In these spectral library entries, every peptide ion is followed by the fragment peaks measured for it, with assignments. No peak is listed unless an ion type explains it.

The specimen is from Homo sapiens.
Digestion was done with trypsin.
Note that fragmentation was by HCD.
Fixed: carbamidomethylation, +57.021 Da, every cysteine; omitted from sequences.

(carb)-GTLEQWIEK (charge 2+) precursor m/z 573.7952
101.071	12	imm Q
102.055	14	imm E
129.102	52	y1-H2O
130.086	34	y1-NH3
147.113	53	y1
159.092	25	imm W
174.087	15	a2
184.072	26	b2-H2O
187.144	34	int(TL-CO)
197.128	14	int(TL-H2O)
202.082	57	b2
215.139	33	int(TL)
243.133	26	int(LE)
258.109	18	int(EQ)
258.145	51	y2-H2O
276.155	47	y2
297.157	33	b3-H2O
315.170	21	b3
371.191	10	int(LEQ)
389.240	39	y3
426.176	20	int(EQW-H2O)
444.189	23	int(EQW)
554.256	9	b5-H2O
557.272	16	int(LEQW)
685.368	13	y5-H2O
686.354	29	y5-NH3
703.378	42	y5
814.410	24	y6-H2O
832.420	100	y6
945.503	29	y7
Match confidence: firm